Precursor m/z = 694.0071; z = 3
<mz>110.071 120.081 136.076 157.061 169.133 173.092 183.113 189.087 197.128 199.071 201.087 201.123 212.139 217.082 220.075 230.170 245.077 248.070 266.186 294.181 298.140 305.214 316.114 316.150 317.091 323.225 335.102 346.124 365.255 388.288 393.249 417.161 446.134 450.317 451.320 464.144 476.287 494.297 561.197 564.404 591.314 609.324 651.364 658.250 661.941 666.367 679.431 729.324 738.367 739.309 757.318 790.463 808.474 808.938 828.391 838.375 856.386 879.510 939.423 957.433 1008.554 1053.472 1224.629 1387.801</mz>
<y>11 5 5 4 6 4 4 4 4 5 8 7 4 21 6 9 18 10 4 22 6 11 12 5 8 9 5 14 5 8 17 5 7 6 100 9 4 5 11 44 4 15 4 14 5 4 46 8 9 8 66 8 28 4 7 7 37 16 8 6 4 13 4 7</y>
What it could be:
1. C(cam)SSEPPVVTDEAEDLK(tmtpro) (0.99)
Elemental formula: C81[13C]7H143N19[15N]2O34S; Calculated monoisotopic mass: 2079.0003 Da; Mass error: -0.4 ppm; Matched intensity: 85%; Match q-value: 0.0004
Interpreted peaks: 169.133 (internal-PV-CO) | 173.092 (internal-EA-CO) | 183.113 (internal-VT-H2O) | 189.087 (internal-SE-CO) | 197.128 (internal-PV) | 199.071 (internal-SE-H2O) | 201.087 (internal-EA) | 201.123 (internal-VT) | 217.082 (internal-SE) | 220.075 (a2) | 245.077 (internal-DE) | 248.070 (b2) | 294.181 (internal-PPV) | 298.140 (internal-VTD-H2O) | 305.214 (whole tag) | 316.114 (internal-DEA) | 316.150 (internal-VTD) | 317.091 (b3-H2O) | 335.102 (b3) | 346.124 (internal-TDE) | 393.249 (internal-PPVV) | 417.161 (internal-TDEA) | 446.134 (b4-H2O) | 451.320 (y1) | 464.144 (b4) | 494.297 (internal-PPVVT) | 561.197 (b5) | 564.404 (y2) | 609.324 (internal-PPVVTD) | 658.250 (b6) | 679.431 (y3) | 729.324 (a7) | 739.309 (b7-H2O) | 757.318 (b7) | 790.463 (y4-H2O) | 808.474 (y4) | 808.938 (y12²⁺) | 828.391 (a8) | 838.375 (b8-H2O) | 856.386 (b8) | 879.510 (y5) | 939.423 (b9-H2O) | 957.433 (b9) | 1008.554 (y6) | 1224.629 (y8)

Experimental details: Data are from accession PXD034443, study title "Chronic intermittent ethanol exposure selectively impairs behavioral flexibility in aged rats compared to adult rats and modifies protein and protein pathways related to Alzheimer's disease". Origin (species): Rattus norvegicus. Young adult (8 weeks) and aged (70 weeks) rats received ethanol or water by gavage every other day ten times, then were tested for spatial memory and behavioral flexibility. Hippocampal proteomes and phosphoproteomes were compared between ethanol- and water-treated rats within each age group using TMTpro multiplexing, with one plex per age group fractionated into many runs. Sample details: material: hippocampus; time: young adult (8 weeks old at start); tmt mix: ethanol gavage and water gavage rats; fraction: 22. Digestion of the proteins employed trypsin. The data come from Q Exactive HF.